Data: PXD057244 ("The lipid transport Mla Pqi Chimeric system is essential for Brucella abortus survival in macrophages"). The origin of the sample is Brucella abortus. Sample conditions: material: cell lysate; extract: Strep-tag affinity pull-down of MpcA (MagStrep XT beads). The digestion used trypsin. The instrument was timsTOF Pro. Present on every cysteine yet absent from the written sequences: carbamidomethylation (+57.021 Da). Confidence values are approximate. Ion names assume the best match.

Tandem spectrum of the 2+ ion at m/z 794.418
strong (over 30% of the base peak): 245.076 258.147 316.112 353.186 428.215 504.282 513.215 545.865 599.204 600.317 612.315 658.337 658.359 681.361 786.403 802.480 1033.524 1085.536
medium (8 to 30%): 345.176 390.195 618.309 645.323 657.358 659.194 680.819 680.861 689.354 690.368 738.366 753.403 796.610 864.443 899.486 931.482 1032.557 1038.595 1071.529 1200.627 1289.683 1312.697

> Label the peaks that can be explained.
390.195 -> y3 +NEK, 618.309 -> y5 +DI, 689.354 -> y6 +A, 931.482 -> y8 +EL, 428.215 -> b5, 657.358 -> b7 +KT, 786.403 -> b8 +E, 899.486 -> b9 +L, 1085.536 -> b11 +AD, 1312.697 -> b13 +IN, 258.147 -> y2-H2O, 1200.627 -> y11-NH3, 600.317 -> y11-H2O 2+, 353.186 -> b4-H2O

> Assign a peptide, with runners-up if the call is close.
LDAAGKTELADINEK (confidence 99%)

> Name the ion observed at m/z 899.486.
m/z 899.486 is labelled b9, which refers to the first 9 residues (LDAAGKTEL), charge 1+.